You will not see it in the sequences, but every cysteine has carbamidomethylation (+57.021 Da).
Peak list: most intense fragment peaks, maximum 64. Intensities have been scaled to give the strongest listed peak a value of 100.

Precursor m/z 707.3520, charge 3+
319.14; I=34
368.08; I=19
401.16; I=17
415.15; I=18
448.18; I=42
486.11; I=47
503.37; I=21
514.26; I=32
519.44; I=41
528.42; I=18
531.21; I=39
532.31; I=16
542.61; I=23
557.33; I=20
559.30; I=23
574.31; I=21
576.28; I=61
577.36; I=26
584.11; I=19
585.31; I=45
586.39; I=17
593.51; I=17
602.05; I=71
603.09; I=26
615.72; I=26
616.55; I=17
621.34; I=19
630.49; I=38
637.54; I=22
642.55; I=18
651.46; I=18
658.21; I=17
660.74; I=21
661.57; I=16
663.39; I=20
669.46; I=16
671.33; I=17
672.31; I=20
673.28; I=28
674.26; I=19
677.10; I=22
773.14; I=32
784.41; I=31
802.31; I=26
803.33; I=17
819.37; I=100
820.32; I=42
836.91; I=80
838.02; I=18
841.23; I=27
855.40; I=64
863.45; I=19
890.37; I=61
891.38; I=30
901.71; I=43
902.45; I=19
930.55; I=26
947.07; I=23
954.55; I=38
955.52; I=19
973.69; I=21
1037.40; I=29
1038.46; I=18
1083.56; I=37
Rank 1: ISHILGYAVEFAQDQEGSR (confidence 0.99)
Formula: C93H142N26O31
Calculated monoisotopic mass: 2119.0334 Da
Bonds covered: 11 of 18
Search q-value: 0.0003
Protein: Pumilio protein (TCDM_01096, V5BZN6)
Protein positions: 408-426
Protein's organism: Trypanosoma cruzi
Measured neutral mass: 2119.034 Da
Ion assignments: y3 at 319.14; y4 at 448.18; y9^2 at 519.44; b10^2 at 542.61; y5 at 576.28; y5 iso1 at 577.36; b11^2 at 615.72; b6 at 621.34; b12-H2O^2 at 642.55; b12^2 at 651.46; y6-H2O at 673.28; b14^2 at 773.14; b7 at 784.41; y7-NH3 at 802.31; y7-NH3 iso1 at 803.33; y7 at 819.37; y7 iso1 at 820.32; b15^2 at 836.91; b8 at 855.40; y8 at 890.37; y8 iso1 at 891.38; b16^2 at 901.71; b9 at 954.55; b9 iso1 at 955.52; b18^2 at 973.69; y9 at 1037.40; y9 iso1 at 1038.46; b10 at 1083.56

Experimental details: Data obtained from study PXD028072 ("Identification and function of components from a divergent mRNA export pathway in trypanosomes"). The sample under study is from Trypanosoma cruzi Dm28c. The sample: strain: Dm28c; treatment: pull-down bait TcSub2. Protease: trypsin. Instrument of acquisition: LTQ Orbitrap XL ETD. The fragment scans are low resolution (about ±0.5 m/z).